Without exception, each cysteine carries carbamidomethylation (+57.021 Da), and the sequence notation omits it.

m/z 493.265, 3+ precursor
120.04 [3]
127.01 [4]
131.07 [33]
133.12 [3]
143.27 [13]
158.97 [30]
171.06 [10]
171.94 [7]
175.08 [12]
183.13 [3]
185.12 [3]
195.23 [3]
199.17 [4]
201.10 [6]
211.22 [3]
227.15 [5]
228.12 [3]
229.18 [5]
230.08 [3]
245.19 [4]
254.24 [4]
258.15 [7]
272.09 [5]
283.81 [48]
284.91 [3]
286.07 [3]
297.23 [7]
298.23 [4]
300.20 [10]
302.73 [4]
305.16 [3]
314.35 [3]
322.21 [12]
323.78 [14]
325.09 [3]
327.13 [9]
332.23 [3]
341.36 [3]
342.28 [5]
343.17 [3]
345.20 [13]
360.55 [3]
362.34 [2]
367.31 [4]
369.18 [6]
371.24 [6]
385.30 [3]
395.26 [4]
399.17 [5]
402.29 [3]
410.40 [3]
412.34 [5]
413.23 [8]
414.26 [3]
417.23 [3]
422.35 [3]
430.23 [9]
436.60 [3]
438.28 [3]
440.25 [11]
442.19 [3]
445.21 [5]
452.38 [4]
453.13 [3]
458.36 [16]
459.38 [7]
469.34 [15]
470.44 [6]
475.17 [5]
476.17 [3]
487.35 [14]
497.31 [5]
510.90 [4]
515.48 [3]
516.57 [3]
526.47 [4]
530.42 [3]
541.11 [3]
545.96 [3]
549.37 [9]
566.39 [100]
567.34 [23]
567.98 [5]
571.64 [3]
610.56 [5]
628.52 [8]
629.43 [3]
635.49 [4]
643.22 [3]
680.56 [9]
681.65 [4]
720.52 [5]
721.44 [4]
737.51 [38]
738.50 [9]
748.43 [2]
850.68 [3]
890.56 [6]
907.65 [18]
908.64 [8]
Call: SAADLIGLGNPFFR [0.99]
Modifications: none
Theoretical neutral mass: 1476.7725 Da
Explained intensity: 56%
From protein: 8-amino-7-oxononanoate synthase (rkpG, A0A1S1P5A9)
Position in protein: 61-74
Species: Methylorubrum extorquens
Observed mass: 1476.773 Da
Annotation:
y1	175.08
y2	322.21
y3	469.34
y4	566.39
y4++	283.81
y5	680.56
y6	737.51
y7	850.68
y8	907.65
b2	158.97
b4	345.20
b5	458.36
b7	628.52
y4-NH3	549.37
b4-H2O	327.13
b5-H2O	440.25
a2	131.07
a5	430.23
prec-H2O+++	487.35
b5 13C	459.38
y3 13C	470.44
b7 13C	629.43
y5 13C	681.65
y6 13C	738.50
y8 13C	908.64

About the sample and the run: Organism of origin: Methylorubrum extorquens PA1. Sample details: strain: PA1; material: bacterial cells. Cleavage enzyme: trypsin. These are HCD spectra acquired on Orbitrap Fusion. Fragment tolerance: 0.5 m/z.